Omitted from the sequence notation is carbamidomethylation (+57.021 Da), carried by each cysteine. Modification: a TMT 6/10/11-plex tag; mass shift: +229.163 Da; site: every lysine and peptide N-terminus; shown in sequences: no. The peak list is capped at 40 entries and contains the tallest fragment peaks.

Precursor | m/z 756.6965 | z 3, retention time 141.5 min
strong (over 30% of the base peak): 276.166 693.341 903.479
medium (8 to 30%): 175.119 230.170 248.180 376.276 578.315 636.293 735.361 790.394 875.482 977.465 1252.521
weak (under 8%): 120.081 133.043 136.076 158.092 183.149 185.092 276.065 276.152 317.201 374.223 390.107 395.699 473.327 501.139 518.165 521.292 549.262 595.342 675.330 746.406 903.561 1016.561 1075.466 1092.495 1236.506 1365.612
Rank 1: SGFGDPLICDNQVSTGDTR
P(correct): 99%
Mods: only the fixed ones | Intensity explained: 85% | Backbone bonds with an ion: 15 of 18 | Species: Homo sapiens | Termini: one end was not made by the enzyme | Stretches of unproven order: N11-Q12, T15-D17
Fragment annotation: 175.12 [y1+ +R] | 276.17 [y2+ +T] | 549.26 [y5+ +TGD] | 636.29 [y6+ +S] | 735.36 [y7+ +V] | 977.47 [y9+ +NQ] | 1092.50 [y10+ +D] | 1252.52 [y11+ +C] | 1365.61 [y12+ +I] | 317.20 [b1+ +S] | 374.22 [b2+ +G] | 521.29 [b3+ +F] | 578.32 [b4+ +G] | 693.34 [b5+ +D] | 790.39 [b6+ +P] | 903.48 [b7+ +L] | 1016.56 [b8+ +I] | 158.09 [y1-NH3+] | 1075.47 [y10-NH3+] | 675.33 [b5-H2O+] | 875.48 [a7+] | 276.07 [int CD] | 390.11 [int CDN] | 518.17 [int CDNQ] | 120.08 [imm. F] | 133.04 [imm. C(cam)] | 230.17 [tag ion]

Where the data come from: The sample is from Homo sapiens. Conditions of this sample: material: lung tissue; clinical group: never-smoker lung adenocarcinoma without EGFR or ALK alteration; extract: tryptic peptides, high-pH reversed-phase fraction, global proteome; fraction: 3. Cleaved with trypsin. Instrument: Q Exactive, HCD.